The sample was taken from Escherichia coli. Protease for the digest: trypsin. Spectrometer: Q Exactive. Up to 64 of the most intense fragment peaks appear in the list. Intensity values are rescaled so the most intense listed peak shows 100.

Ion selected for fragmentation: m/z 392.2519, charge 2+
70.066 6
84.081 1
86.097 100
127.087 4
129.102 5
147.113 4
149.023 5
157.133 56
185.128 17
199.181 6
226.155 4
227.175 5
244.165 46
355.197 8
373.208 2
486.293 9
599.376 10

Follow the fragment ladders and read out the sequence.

Precursor m/z 392.2519, charge 2+, neutral mass 782.489 Da.

Starting from water plus a proton (19.018), the y series reads from the C-terminus:
y1 147.113: +128.095 = K
y2 244.165: +97.052 = P
y3 373.208: +129.043 = E
y4 486.293: +113.085 = L/I
y5 599.376: +113.083 = L/I
From the last y ion up to MH+: 184.12 = a gap, perhaps A + L/I

Combined: <gap 184.12>LLEPK. These steps give only the mass of each gap. Read L as L or I.

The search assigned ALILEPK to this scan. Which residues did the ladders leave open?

AL weighs 184.121, for the gap of 184.12.
Peptide mass: 782.490 Da (calculated).

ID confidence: 0.99
Matched peaks: y1 (147.113); y2 (244.165); y3 (373.208); y4 (486.293); y5 (599.376); b2 (185.128); y1-H2O (129.102); y2-H2O (226.155); y3-H2O (355.197); a2 (157.133); int. LI-CO (199.181); int. LI (227.175); imm. P (70.066); imm. K-NH3 (84.081); imm. L/I (86.097)